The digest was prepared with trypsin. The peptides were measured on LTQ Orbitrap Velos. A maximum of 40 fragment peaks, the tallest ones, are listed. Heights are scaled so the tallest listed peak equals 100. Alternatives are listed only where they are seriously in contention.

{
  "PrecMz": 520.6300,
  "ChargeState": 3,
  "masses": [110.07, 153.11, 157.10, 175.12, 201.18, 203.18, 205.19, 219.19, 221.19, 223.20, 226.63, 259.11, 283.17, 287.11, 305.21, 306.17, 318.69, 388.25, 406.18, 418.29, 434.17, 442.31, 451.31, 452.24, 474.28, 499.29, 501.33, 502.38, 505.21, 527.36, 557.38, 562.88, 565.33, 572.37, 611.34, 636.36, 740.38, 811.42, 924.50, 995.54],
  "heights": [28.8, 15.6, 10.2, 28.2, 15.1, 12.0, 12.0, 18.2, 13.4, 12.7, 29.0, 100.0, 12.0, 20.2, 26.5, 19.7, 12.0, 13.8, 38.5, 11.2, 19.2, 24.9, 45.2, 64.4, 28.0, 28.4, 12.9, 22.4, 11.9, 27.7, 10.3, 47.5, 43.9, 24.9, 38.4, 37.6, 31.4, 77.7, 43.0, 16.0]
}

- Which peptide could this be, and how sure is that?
    (itraq8)-M(ox)LAIAEHWLR - 99%

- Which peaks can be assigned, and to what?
  110.07 immonium H | 175.12 y1+ | 306.17 y4++ | 452.24 b1+ | 474.28 y3+ | 499.29 precursor-CH4SO+++ | 501.33 b2-CH4SO+ | 565.33 b2+ | 572.37 b3-CH4SO+ | 611.34 y4+ | 636.36 b3+ | 740.38 y5+ | 811.42 y6+ | 924.50 y7+ | 995.54 y8+

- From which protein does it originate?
  ABC transporter domain-containing protein (PTTT1_LOCUS28792, A0A8J9X4L1), residues 278 to 287.

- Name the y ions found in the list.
  y1, y3, y4, y5, y6, y7 and y8.

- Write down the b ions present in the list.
  b1, b2 and b3.

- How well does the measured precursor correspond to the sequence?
  That is an error of +5.4 ppm, since the calculated m/z is 520.6272.